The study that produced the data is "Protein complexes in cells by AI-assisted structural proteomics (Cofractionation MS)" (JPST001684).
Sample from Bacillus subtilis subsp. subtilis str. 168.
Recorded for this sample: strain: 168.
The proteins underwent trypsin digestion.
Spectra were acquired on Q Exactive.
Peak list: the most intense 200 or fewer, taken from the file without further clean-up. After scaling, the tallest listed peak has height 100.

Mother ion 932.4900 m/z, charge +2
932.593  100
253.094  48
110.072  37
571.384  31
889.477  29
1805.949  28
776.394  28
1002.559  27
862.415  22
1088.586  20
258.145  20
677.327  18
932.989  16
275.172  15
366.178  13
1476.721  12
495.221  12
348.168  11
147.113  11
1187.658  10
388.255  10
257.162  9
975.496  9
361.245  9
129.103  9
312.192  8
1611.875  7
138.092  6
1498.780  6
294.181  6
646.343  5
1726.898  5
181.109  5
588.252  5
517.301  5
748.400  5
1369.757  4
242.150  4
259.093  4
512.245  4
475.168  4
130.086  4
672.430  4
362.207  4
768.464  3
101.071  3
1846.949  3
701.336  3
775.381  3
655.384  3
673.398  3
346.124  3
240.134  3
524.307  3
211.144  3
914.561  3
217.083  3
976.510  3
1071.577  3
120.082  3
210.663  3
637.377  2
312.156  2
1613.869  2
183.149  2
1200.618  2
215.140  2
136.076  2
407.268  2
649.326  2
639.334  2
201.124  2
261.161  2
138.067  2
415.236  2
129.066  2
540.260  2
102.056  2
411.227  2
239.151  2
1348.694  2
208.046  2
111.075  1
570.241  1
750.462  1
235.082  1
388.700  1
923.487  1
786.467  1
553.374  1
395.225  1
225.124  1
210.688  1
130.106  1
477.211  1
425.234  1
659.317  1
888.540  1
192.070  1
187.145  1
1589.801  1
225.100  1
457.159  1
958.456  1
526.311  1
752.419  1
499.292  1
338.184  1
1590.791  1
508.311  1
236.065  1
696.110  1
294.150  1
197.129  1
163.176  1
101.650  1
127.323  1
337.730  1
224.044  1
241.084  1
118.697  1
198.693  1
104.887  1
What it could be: no peptide assigned